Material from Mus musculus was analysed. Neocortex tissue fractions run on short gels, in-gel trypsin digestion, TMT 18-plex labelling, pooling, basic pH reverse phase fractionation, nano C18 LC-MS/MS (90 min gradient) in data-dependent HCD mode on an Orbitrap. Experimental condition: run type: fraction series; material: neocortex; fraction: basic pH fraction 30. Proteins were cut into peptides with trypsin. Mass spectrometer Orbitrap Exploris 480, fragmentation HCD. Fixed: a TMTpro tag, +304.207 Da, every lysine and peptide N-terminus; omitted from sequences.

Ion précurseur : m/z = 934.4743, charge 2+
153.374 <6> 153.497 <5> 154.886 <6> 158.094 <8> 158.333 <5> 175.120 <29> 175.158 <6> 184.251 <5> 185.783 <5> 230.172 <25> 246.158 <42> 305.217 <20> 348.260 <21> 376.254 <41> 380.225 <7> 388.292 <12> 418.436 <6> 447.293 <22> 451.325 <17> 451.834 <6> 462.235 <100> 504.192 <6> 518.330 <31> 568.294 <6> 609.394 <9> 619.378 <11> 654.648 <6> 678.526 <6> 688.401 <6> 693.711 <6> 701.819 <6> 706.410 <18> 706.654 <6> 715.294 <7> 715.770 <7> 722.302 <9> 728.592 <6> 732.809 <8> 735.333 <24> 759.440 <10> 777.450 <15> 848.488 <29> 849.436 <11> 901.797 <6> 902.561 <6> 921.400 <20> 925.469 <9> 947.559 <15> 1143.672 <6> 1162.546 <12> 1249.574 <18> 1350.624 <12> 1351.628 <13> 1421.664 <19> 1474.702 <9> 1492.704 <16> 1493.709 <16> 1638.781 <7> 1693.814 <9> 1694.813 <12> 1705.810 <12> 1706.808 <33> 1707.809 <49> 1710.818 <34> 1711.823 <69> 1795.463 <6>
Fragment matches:
175.120  y1 +R
246.158  y2 +A
462.235  y4 +SE
735.333  y7 +SAD
921.400  y9 +GE
1162.546  y12 +AAV
1249.574  y13 +S
1350.624  y14 +T
1421.664  y15 +A
1492.704  y16 +A
376.254  b1 +A
447.293  b2 +A
518.330  b3 +A
619.378  b4 +T
706.410  b5 +S
777.450  b6 +A
848.488  b7 +A
947.559  b8 +V
158.094  y1-17
1474.702  y16-18
688.401  b5-18
759.440  b6-18
348.260  a1
925.469  parent-18^2
305.217  tag ion
1351.628  y14 iso1
1493.709  y16 iso1
Leading candidate: AAATSAAVGESADSEAR
Probability correct: 0.99
Elemental formula: C69[13C]7H127N21[15N]2O31
Bond coverage: 12 of 16
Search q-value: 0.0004
Protein's organism: Mus musculus
Residues whose order the peaks leave open: G9-E10, S11-D13, S14-E15